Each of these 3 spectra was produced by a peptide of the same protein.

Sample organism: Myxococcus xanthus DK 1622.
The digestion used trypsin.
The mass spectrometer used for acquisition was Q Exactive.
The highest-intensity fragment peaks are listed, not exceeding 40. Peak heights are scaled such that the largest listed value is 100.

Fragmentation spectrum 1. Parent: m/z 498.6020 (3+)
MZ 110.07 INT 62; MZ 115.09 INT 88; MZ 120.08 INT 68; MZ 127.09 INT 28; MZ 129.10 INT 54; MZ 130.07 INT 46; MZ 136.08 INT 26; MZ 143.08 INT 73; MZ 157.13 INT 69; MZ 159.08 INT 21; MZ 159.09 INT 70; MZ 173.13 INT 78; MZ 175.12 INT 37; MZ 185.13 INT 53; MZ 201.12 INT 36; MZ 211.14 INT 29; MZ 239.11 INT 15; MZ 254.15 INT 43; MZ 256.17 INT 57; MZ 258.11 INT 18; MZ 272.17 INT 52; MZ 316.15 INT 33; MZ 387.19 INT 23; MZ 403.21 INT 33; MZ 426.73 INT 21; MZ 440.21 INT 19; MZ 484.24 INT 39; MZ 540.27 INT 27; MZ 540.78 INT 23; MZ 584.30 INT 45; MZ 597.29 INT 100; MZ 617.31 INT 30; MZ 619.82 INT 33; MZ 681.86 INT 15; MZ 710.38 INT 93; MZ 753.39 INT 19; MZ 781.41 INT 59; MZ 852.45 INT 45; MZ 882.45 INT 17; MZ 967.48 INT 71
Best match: AALASLDAALGHMPR
P(correct): 99%
Runners-up: none
Peak identities:
175.12 → y1 +R
272.17 → y2 +P
403.21 → y3 +M
540.27 → y4 +H
597.29 → y5 +G
710.38 → y6 +L
781.41 → y7 +A
852.45 → y8 +A
426.73 → y8++
967.48 → y9 +D
484.24 → y9++
540.78 → y10++ +L
584.30 → y11++ +S
619.82 → y12++ +A
143.08 → b2 +AA
256.17 → b3 +L
115.09 → a2
157.13 → AL-CO internal
159.08 → AS internal
173.13 → SL-CO internal
185.13 → AL internal
201.12 → SL internal
258.11 → DAA internal
316.15 → SLD internal
387.19 → ASLD internal
110.07 → immonium H

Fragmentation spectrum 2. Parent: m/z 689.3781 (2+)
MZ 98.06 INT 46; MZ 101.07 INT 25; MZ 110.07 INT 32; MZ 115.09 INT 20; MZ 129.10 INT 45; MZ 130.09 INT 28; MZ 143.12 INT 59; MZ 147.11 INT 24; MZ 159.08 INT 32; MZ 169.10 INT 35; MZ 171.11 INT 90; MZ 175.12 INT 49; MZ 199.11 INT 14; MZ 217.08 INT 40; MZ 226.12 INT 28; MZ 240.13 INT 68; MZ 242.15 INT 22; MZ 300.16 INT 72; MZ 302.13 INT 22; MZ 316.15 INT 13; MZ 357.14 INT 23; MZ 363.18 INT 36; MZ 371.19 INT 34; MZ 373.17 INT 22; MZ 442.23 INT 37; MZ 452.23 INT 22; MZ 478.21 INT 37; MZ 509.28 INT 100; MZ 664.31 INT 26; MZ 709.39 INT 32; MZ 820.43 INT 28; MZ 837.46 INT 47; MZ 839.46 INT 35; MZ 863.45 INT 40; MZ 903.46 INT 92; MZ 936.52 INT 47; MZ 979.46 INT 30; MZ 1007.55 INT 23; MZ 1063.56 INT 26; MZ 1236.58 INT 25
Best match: AVEAAVQSLPGHAK
P(correct): 99%
Runners-up: none
Peak identities:
147.11 → y1 +K
509.28 → y5
709.39 → y7 +SL
837.46 → y8 +Q
936.52 → y9 +V
1007.55 → y10 +A
171.11 → b2 +AV
300.16 → b3 +E
371.19 → b4 +A
442.23 → b5 +A
129.10 → y1-H2O
130.09 → y1-NH3
820.43 → y8-NH3
143.12 → a2
242.15 → AAV internal
101.07 → immonium Q
110.07 → immonium H

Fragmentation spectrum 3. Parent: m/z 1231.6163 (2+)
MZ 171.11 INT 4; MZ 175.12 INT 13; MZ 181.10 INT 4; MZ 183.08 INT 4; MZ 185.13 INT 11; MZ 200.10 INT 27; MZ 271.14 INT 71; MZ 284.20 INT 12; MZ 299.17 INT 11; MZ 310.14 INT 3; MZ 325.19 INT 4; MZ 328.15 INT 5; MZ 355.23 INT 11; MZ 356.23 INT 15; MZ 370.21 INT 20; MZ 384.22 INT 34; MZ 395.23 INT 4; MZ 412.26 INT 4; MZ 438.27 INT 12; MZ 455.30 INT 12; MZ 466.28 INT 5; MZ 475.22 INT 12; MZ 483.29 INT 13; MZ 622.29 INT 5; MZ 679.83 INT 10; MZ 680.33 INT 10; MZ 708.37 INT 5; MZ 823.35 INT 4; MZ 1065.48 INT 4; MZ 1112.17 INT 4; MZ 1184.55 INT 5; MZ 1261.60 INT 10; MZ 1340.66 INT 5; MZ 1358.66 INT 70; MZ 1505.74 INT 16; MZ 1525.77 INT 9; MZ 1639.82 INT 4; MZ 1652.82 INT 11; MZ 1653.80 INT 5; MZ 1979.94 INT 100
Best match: AQALVPTEFFPPVELGEAEFDR
P(correct): 99%
Runners-up: none
Peak identities:
175.12 → y1 +R
823.35 → y7
1065.48 → y9 +EL
1261.60 → y11 +PV
1358.66 → y12 +P
679.83 → y12++
1505.74 → y13 +F
1979.94 → y17
200.10 → b2 +AQ
271.14 → b3 +A
384.22 → b4 +L
483.29 → b5 +V
183.08 → b2-NH3
356.23 → a4
455.30 → a5
171.11 → LG internal
185.13 → AL internal
284.20 → ALV internal
310.14 → PTE-H2O internal
328.15 → PTE internal
412.26 → QALV internal
475.22 → PTEF internal
622.29 → PTEFF internal
680.33 → y12++ isotope

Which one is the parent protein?
Tetratricopeptide repeat protein (MXAN_4469, Q1D3Y3).

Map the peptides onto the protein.
AALASLDAALGHMPR (160-174), AQALVPTEFFPPVELGEAEFDR (236-257), AVEAAVQSLPGHAK (258-271).

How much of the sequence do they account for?
Coverage = 51/372 residues = 14%.